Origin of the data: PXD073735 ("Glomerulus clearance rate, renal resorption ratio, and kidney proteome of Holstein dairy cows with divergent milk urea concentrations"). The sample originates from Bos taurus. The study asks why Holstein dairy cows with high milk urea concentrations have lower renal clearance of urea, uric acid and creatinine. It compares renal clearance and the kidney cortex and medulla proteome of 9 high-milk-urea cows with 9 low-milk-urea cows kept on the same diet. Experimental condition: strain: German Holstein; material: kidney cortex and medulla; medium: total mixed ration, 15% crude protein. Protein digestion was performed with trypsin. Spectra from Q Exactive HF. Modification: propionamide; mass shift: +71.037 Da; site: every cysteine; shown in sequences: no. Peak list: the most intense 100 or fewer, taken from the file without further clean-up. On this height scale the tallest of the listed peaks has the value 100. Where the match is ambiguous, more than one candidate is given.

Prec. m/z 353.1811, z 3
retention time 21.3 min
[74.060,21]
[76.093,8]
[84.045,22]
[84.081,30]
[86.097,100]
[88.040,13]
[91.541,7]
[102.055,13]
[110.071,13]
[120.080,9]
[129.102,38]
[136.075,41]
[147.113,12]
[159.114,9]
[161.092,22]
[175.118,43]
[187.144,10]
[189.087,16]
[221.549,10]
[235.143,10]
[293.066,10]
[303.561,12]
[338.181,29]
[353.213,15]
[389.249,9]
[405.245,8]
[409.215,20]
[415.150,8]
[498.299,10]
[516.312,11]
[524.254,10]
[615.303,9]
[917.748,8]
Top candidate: KIYEDAYR, 0.99
Mods: none; Formula: C48H72N12O15; Monoisotopic mass: 1056.5240 Da; Intensity explained: 54%; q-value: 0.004; Protein: Transcription factor A, mitochondrial (TFAM, Q0II87)
Labelled peaks:
* 84.05 = Imm-E-H2O
* 84.08 = Imm-K-NH3
* 86.10 = Imm-L/I
* 88.04 = Imm-D
* 102.06 = Imm-E
* 136.08 = Imm-Y
* 175.12 = y_1
* 338.18 = y_2
* 405.25 = b_3
* 409.22 = y_3
* 524.25 = y_4